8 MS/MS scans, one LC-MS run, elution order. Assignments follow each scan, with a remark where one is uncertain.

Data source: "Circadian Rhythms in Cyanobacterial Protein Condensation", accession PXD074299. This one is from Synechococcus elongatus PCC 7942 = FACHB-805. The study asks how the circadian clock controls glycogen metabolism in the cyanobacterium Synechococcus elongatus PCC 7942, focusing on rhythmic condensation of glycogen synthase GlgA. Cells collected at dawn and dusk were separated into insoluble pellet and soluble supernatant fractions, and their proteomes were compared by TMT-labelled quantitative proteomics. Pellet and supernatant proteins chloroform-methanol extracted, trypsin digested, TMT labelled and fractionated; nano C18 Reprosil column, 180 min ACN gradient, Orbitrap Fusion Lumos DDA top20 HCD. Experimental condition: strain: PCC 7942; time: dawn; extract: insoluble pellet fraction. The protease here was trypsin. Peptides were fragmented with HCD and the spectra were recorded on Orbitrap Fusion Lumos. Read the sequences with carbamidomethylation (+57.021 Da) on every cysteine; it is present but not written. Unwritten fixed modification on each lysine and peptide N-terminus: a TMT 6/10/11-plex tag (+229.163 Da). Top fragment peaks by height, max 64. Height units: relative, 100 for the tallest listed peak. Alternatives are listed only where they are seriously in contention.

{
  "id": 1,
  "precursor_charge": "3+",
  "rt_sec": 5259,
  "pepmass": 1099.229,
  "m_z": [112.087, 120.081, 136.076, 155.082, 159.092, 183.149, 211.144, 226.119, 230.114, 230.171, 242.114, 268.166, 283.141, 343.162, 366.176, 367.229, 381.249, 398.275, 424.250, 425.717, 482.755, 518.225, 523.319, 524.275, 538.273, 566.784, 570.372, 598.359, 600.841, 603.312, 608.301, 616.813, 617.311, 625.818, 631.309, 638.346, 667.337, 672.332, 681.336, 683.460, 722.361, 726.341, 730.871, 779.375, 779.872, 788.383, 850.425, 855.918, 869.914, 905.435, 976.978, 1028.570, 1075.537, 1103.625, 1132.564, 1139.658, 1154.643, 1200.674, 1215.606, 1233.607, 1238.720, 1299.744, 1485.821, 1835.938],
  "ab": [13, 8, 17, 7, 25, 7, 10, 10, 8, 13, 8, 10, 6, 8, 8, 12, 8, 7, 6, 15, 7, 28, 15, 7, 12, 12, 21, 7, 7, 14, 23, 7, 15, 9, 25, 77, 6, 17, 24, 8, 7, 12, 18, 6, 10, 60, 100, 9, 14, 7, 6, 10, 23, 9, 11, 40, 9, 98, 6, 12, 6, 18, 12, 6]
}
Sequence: HGVDPDPQGTQVDYAWVP[+15.9949]GSFEIPLVAR - 0.55 or HGVDPDPQGTQVDYAW[+15.9949]VPGSFEIPLVAR - 0.15
Fragment matches (best match):
ion	m/z
y16	1835.938
b1	367.229
b2	424.250
b3	523.319
b4	638.346
b6	850.425
b6++	425.717
b8	1075.537
b8++	538.273
b9	1132.564
b9++	566.784
b10	1233.607
b10++	617.311
b11++	681.336
b12++	730.871
b13++	788.383
b14++	869.914
b15++	905.435
b10-H2O	1215.606
b10-H2O++	608.301
b11-H2O++	672.332
b12-NH3++	722.361
b13-H2O++	779.375
b13-NH3++	779.872
int. IP-CO	183.149
int. IP	211.144
int. PQ	226.119
int. TQ	230.114
int. PQG	283.141
int. QVD	343.162
int. PLVA	381.249
R-NH3 immonium	112.087
F immonium	120.081
Y immonium	136.076
W immonium	159.092
intact tag	230.171

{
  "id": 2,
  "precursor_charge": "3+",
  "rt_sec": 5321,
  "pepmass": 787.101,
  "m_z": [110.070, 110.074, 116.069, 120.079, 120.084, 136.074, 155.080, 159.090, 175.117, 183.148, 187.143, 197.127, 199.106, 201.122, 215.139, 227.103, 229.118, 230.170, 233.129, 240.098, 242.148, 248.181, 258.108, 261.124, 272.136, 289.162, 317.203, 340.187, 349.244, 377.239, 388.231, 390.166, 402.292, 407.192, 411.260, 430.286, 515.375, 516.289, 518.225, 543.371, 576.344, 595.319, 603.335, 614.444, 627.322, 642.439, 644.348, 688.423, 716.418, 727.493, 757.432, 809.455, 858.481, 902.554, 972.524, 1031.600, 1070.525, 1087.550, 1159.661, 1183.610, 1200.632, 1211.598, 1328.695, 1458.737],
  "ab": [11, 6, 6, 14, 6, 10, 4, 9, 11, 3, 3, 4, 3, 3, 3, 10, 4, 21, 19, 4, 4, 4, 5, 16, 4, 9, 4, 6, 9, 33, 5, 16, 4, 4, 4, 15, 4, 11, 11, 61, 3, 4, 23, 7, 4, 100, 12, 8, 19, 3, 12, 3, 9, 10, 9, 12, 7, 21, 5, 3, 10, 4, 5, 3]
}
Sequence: SLLVPYEQLN[+0.9840]NTLQQVNR - 0.90 or SLLVPYEQLNN[+0.9840]TLQQVNR - 0.10
Chemical formula: C101[13C]4H172N27[15N]O33
Monoisotopic mass: 2358.2746 Da
Bonds covered: 16 of 17
Fragment matches (best match):
ion	m/z
y1	175.117
y2	289.162
y3	388.231
y4	516.289
y5	644.348
y6	757.432
y7	858.481
y8	972.524
y9	1087.550
y10	1200.632
y11	1328.695
b1	317.203
b2	430.286
b3	543.371
b4	642.439
b6	902.554
b7	1031.600
b8	1159.661
y2-NH3	272.136
y5-NH3	627.322
y9-NH3	1070.525
y10-NH3	1183.610
a2	402.292
a3	515.375
a4	614.444
int. TL-CO	187.143
int. VP	197.127
int. LN[+0.9840]-CO	201.122
int. TL	215.139
int. LN[+0.9840]	229.118
int. PY-CO	233.129
int. EQ-H2O	240.098
int. QL	242.148
int. EQ	258.108
int. PY	261.124
int. PYE	390.166
int. PYEQ	518.225
Y immonium	136.074
intact tag	230.170

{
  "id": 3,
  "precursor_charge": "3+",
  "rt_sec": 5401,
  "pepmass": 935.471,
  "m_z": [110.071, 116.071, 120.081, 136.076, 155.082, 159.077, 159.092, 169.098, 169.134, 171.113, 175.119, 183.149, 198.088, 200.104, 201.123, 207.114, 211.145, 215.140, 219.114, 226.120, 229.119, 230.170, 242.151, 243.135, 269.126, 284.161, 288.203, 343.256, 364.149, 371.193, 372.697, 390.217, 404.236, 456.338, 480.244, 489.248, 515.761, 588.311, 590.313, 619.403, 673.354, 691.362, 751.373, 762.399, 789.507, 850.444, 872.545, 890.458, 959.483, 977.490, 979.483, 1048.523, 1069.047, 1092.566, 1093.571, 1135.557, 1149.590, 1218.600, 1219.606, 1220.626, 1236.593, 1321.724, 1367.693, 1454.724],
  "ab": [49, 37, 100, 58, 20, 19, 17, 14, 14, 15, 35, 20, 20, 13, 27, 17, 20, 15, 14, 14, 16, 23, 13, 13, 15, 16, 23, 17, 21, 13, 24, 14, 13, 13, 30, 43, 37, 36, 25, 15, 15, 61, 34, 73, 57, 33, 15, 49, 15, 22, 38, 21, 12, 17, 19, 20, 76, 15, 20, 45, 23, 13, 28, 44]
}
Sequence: SSWTAQSASTLSFAGLEVYGNELR picked at isotope +1 - 0.85
Chemical formula: C121[13C]4H192N31[15N]O41
Monoisotopic mass: 2802.4027 Da
Bonds covered: 20 of 23
Source protein: acid phosphatase (Synpcc7942_0787, Q31Q50)
Fragment matches:
ion	m/z
y1	175.119
y2	288.203
y5	588.311
y6	751.373
y7	850.444
y8	979.483
y9	1092.566
y10	1149.590
y11	1220.626
y12	1367.693
y13	1454.724
b2	404.236
b3	590.313
b4	691.362
b5	762.399
b6	890.458
b7	977.490
b8	1048.523
b9	1135.557
b10	1236.593
b4-H2O	673.354
b7-H2O	959.483
b10-H2O	1218.600
int. SA	159.077
int. GL	171.113
int. AQ	200.104
int. LS	201.123
int. TL	215.140
int. FA	219.114
int. EV	229.119
int. AGL	242.151
int. LE	243.135
int. AGLE	371.193
F immonium	120.081
Y immonium	136.076
W immonium	159.092
intact tag	230.170
y9 isotope	1093.571
b10-H2O isotope	1219.606

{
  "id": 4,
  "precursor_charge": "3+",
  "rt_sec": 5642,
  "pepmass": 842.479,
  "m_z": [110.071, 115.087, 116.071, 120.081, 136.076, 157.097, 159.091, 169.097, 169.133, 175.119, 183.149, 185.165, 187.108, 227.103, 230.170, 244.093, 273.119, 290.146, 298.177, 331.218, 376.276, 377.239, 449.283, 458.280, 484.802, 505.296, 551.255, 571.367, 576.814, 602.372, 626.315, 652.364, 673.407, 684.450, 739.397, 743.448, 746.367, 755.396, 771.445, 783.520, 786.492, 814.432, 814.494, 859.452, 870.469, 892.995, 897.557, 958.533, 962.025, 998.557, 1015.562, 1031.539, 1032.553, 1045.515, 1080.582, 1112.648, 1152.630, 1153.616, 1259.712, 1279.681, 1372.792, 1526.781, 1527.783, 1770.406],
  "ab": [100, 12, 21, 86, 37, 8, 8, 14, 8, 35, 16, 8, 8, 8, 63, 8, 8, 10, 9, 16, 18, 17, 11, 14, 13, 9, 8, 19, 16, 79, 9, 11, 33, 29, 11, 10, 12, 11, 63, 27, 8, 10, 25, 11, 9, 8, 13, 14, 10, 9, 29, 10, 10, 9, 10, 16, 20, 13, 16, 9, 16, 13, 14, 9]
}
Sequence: LDLLVNASGFLHGN[+0.9840]GLAPEK picked at isotope +1 - 0.90
Chemical formula: C109[13C]8H188N26[15N]2O33
Monoisotopic mass: 2523.4103 Da
Bonds covered: 14 of 19
Source protein: Probable short chain dehydrogenase (Synpcc7942_2584, Q31K05)
Fragment matches:
ion	m/z
y1	376.276
y3	602.372
y4	673.407
y5	786.492
y7	958.533
y8	1015.562
y9	1152.630
y9++	576.814
y14++	814.432
b2	458.280
b3	571.367
b4	684.450
b5	783.520
b6	897.557
b9	1112.648
b10	1259.712
b11	1372.792
b17++	962.025
int. AP	169.097
int. PE	227.103
int. NAS	273.119
H immonium	110.071
F immonium	120.081
intact tag	230.170
y9 isotope	1153.616

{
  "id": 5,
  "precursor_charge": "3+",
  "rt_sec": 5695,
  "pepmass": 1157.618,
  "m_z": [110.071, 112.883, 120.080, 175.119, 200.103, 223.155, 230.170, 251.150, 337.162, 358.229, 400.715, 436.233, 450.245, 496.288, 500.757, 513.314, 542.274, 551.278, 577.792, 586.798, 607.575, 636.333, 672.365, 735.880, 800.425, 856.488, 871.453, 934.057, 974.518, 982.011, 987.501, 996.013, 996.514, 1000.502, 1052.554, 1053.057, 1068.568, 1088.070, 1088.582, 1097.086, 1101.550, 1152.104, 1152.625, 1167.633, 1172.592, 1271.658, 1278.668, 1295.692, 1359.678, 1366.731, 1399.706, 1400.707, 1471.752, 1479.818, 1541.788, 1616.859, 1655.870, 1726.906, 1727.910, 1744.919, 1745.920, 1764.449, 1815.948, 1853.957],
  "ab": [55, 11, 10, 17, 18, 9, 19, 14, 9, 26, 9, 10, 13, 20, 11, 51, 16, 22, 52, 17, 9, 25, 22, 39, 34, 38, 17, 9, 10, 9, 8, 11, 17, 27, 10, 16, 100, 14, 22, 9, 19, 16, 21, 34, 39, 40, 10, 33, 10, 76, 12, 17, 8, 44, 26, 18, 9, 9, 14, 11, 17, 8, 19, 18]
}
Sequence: QWQQAETAVQAAIAQHLAQVPDLTEPGIAR picked at isotope +1 - 0.90
Chemical formula: C150[13C]4H246N43[15N]O47
Monoisotopic mass: 3468.8317 Da
Bonds covered: 21 of 29
Source protein: 2-succinyl-5-enolpyruvyl-6-hydroxy-3-cyclohexene-1-carboxylate synthase (menD, Q31NA4)
Fragment matches:
ion	m/z
y1	175.119
y5	513.314
y8	856.488
y10	1068.568
y11	1167.633
y12	1295.692
y13	1366.731
y14	1479.818
y15	1616.859
y16	1744.919
y17	1815.948
b1	358.229
b3	672.365
b4	800.425
b5	871.453
b6	1000.502
b7	1101.550
b8	1172.592
b9	1271.658
b10	1399.706
b12	1541.788
b15	1853.957
b16++	996.013
b17++	1052.554
b18++	1088.070
b19++	1152.104
y5-NH3	496.288
y12-NH3	1278.668
y16-H2O	1726.906
y16-NH3	1727.910
b16-NH3++	987.501
int. QA	200.103
int. HL-CO	223.155
int. HL	251.150
int. AQH	337.162
int. IAQH	450.245
H immonium	110.071
intact tag	230.170
b16++ isotope	996.514
b17++ isotope	1053.057
b18++ isotope	1088.582
b19++ isotope	1152.625
b10 isotope	1400.707
y16 isotope	1745.920

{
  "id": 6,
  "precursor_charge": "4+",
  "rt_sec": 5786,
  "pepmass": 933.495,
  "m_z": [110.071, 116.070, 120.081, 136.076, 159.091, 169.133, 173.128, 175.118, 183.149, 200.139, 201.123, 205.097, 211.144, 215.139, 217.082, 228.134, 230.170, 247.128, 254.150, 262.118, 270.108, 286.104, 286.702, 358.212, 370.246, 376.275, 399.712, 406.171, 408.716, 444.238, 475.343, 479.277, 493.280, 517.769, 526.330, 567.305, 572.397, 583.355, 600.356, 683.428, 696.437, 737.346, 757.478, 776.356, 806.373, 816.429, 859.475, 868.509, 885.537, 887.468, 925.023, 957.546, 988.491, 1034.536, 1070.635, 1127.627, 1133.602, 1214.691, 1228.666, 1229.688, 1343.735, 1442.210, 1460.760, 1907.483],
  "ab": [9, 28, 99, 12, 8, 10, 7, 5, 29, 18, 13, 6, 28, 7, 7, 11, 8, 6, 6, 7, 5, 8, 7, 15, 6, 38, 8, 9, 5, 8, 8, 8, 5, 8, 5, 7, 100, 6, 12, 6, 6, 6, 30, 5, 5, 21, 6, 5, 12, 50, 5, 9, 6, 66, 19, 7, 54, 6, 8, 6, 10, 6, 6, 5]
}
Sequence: QLESEAFVPIFYSESLSITMTNQQGQPVK picked at isotope +1 - 0.99
Chemical formula: C162[13C]8H267N37[15N]2O52S
Monoisotopic mass: 3728.9377 Da
Bonds covered: 13 of 28
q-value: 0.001
Fragment matches:
ion	m/z
y1	376.275
y2	475.343
y3	572.397
y3++	286.702
y5	757.478
y6	885.537
y8	1127.627
y11	1460.760
b3	600.356
b5	816.429
b6	887.468
b7	1034.536
b8	1133.602
b10	1343.735
y4-NH3	683.428
y6-NH3	868.509
a6	859.475
int. SL-CO	173.128
int. PI-CO	183.149
int. SL	201.123
int. PI	211.144
int. IT	215.139
int. ES	217.082
int. PIF	358.212
int. PIFYSE	737.346
F immonium	120.081
Y immonium	136.076
intact tag	230.170

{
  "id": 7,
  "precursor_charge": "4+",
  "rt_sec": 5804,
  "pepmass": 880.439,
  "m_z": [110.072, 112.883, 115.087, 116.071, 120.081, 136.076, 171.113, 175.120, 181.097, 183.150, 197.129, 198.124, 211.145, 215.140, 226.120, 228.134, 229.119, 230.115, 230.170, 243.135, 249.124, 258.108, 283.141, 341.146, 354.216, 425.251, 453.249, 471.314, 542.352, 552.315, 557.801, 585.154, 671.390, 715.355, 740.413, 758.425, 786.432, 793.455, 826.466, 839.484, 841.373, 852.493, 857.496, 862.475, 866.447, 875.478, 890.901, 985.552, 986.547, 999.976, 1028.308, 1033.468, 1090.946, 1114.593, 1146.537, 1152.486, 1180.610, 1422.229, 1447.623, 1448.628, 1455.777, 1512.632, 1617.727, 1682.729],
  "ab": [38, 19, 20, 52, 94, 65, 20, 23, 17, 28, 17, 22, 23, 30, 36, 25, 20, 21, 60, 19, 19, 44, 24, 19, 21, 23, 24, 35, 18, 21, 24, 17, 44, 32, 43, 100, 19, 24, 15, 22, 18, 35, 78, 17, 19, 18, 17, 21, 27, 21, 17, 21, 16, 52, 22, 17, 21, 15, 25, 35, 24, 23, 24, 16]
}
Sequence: QIAESVQEILDPQGVAVVMEATHM[+15.9949]CMVMR picked at isotope +1 - 0.35 or QIAESVQEILDPQGVAVVMEATHMCM[+15.9949]VMR picked at isotope +1 - 0.25 or QIAESVQEILDPQGVAVVMEATHMCMVM[+15.9949]R picked at isotope +1 - 0.20
Source protein: GTP cyclohydrolase 1 (folE, Q54769)
Fragment matches (best match):
ion	m/z
y1	175.120
y9	1152.486
y14++	841.373
y15++	890.901
b2	471.314
b3	542.352
b4	671.390
b5	758.425
b6	857.496
b7	985.552
b8	1114.593
b11	1455.777
y12-CH4SO	1447.623
y14-CH4SO	1617.727
b5-H2O	740.413
b6-H2O	839.484
int. GVA	228.134
int. PQG	283.141
int. DPQ	341.146
int. PQGVA	453.249
int. PQGVAV	552.315
H immonium	110.072
intact tag	230.170
b7 isotope	986.547
y12-CH4SO isotope	1448.628

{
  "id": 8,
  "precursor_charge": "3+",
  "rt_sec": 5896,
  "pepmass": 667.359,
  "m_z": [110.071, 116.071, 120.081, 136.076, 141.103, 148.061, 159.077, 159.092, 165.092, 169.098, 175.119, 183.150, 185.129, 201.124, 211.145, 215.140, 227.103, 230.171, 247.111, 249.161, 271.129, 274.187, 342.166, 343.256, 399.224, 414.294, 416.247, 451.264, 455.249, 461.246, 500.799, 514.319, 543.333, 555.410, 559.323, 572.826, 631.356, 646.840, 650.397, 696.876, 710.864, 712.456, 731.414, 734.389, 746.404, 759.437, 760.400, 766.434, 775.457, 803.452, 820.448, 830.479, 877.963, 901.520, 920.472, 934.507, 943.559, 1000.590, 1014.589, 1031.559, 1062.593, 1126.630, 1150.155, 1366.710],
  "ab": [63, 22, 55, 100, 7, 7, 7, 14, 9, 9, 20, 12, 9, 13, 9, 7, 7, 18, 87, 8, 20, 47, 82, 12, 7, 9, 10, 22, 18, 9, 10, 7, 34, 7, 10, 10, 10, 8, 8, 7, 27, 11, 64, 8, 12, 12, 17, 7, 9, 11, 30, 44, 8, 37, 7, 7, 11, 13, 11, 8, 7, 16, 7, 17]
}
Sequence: LSVSDVAVGSYLAYVPM - 0.90
Chemical formula: C89[13C]4H147N18[15N]O27S
Monoisotopic mass: 1999.0539 Da
Bonds covered: 6 of 16
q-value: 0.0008
Source protein: Glutathione S-transferase (Synpcc7942_1256, Q31NT3)
Fragment matches:
ion	m/z
y2	247.111
b1	343.256
b5	731.414
b6	830.479
b7	901.520
b8	1000.590
b10-H2O	1126.630
Y immonium	136.076
intact tag	230.171